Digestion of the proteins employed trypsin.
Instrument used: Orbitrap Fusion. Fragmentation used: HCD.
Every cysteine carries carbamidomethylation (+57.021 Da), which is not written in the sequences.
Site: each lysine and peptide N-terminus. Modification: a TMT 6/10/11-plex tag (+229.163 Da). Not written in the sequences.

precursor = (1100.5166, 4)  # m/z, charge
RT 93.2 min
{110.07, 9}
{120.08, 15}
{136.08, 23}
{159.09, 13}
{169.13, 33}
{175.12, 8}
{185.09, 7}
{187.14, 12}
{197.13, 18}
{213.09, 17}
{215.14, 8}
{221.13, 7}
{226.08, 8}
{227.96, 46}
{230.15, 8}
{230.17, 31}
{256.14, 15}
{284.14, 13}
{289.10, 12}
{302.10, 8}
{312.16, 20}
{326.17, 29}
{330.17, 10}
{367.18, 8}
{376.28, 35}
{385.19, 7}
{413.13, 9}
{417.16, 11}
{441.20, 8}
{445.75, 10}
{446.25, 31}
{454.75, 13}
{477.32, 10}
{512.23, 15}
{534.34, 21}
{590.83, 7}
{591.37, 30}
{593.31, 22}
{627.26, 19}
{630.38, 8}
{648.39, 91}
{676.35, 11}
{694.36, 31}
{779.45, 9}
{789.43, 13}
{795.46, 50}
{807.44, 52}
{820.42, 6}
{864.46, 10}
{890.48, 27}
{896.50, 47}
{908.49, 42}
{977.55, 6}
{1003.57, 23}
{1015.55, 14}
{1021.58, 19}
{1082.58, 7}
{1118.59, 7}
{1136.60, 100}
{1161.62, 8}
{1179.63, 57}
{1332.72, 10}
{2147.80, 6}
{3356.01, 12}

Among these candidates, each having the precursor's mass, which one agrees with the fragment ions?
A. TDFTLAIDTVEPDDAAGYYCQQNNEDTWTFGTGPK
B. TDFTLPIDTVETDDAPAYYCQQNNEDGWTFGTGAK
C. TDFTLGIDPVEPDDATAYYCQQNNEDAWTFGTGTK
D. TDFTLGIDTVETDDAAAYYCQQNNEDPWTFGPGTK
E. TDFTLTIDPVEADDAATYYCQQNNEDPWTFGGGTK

E, TDFTLTIDPVEADDAATYYCQQNNEDPWTFGGGTK.

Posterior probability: 0.99
Fragment ions: 120.08 Imm-F | 136.08 Imm-Y | 159.09 Imm-W | 169.13 internal-PV-CO | 185.09 internal-DP-CO | 187.14 internal-TL-CO | 197.13 internal-PV | 213.09 internal-DP | 215.14 internal-TL | 230.17 whole tag | 256.14 internal-PW-CO | 284.14 internal-PW | 289.10 internal-CQ | 302.10 internal-ADD | 312.16 internal-DPV | 326.17 internal-IDP | 330.17 internal-TID | 367.18 internal-PWT-H2O | 376.28 y1 | 385.19 internal-PWT | 417.16 internal-CQQ | 441.20 internal-DPVE | 446.25 b2 | 477.32 y2 | 512.23 internal-PVEAD | 534.34 y3 | 591.37 y4 | 593.31 b3 | 627.26 internal-PVEADD | 630.38 y5-H2O | 648.39 y5 | 676.35 b4-H2O | 694.36 b4 | 779.45 a5 | 789.43 b5-H2O | 795.46 y6 | 807.44 b5 | 890.48 b6-H2O | 896.50 y7 | 908.49 b6 | 1003.57 b7-H2O | 1021.58 b7 | 1082.58 y8 | 1118.59 b8-H2O | 1136.60 b8 | 1161.62 y9-H2O | 1179.63 y9 | 1332.72 b10